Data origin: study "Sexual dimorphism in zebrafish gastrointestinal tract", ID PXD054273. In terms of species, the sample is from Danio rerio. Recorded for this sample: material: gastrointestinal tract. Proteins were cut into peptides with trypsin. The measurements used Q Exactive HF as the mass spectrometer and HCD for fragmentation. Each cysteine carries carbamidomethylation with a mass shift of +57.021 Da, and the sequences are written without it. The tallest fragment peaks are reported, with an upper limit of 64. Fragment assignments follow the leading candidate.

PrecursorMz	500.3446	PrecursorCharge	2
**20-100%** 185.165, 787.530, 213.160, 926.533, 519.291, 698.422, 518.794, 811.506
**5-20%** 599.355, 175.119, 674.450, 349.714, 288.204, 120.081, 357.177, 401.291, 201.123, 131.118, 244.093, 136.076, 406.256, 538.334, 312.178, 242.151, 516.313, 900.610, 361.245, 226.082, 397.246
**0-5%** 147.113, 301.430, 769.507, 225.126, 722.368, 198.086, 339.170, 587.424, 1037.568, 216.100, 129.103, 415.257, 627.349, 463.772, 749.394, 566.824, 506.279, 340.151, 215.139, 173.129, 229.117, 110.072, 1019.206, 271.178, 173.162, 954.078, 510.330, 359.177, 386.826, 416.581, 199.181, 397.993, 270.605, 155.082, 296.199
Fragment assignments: 129.103 [y1-H2O], 147.113 [y1], 185.165 [a2], 213.160 [b2], 361.245 [y3], 415.257 [int SLLT], 674.450 [y6], 787.530 [y7], 900.610 [y8]
First choice: VLLSLLTIK
Chance of being right: 0.99
Modified residues: none
Chemical formula: C48H90N10O12
Calculated mass: 998.6740 Da
Mass error: +0.7 ppm
Bond coverage: 5 of 8
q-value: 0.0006
Measured neutral mass: 998.675 Da